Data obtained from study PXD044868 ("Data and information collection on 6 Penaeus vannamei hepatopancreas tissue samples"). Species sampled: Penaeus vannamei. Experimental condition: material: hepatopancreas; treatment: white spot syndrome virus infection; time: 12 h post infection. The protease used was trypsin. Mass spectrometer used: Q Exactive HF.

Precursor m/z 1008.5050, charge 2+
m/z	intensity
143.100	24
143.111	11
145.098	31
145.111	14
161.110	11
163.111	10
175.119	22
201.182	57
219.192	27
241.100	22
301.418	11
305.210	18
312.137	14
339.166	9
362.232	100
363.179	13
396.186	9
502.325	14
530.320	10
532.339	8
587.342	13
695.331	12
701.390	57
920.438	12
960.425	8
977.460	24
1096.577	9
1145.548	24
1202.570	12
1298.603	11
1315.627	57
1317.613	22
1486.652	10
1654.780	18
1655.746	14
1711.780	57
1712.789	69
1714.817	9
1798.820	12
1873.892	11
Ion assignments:
ion	m/z
y1 +R	175.119
y3 +GM	363.179
y6 +GFQ	695.331
y8 +PQ	920.438
y9 +G	977.460
y11 +PA	1145.548
y12 +G	1202.570
y13 +P[Oxidation]	1315.627
y17	1654.780
b1 +[iTRAQ8plex]-G	362.232
b3 +PA	530.320
b4 +G	587.342
b5 +N	701.390
b10	1096.577
y9-NH3	960.425
y13-NH3	1298.603
a3	502.325
internal P[Oxidation]GPA	339.166
internal P[Oxidation]GPAG	396.186
cleaved tag	305.210
Hits:
  [iTRAQ8plex]-GPAGNP[Oxidation]GPAGPQGFQGMR - 90%
Modifications: an iTRAQ 8-plex tag on the N-terminus and oxidation on P6; Molecular formula: C79[13C]7H134N27[15N]O26S; Monoisotopic mass: 2014.9950 Da; Precursor mass error: +0.2 ppm; Cleavages seen: 11 of 17; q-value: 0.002; From protein: Fibril-forming collagen alpha chain-like (C7M84_006818, A0A423TE44); Taxon: Penaeus vannamei; Residues whose order the peaks leave open: P2-A3, P8-A9, P11-Q12, G13-Q15, G16-M17